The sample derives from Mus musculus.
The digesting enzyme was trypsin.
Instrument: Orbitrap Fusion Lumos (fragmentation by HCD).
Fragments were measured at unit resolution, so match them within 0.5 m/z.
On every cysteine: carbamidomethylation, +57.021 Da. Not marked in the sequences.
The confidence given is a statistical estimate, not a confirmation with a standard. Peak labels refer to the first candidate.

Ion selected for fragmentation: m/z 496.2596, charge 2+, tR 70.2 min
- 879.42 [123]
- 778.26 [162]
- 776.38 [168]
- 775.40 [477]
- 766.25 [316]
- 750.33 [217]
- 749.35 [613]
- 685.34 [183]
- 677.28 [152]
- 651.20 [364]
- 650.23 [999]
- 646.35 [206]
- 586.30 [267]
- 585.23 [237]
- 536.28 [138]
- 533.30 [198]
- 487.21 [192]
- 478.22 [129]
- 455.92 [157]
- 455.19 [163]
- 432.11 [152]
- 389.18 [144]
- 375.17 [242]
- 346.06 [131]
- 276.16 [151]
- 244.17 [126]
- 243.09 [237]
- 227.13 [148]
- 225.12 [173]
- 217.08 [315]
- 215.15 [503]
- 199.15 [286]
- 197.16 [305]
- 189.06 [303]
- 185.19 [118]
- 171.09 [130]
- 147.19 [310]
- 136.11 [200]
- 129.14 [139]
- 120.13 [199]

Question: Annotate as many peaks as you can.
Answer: 650.23: y5, 749.35: y6, 215.15: a2, 651.20: y5 isotope, 147.19: y1, 586.30: b5-NH3, 375.17: y6++, 243.09: b2, 585.23: b5-H2O, 750.33: y6 isotope, 487.21: p-H2O++, 225.12: b2-H2O, 276.16: y2, 389.18: y3, 129.14: y1-H2O, 536.28: y4

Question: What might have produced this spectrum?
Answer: ELVNM(ox)LEK
Estimated confidence: high, 98%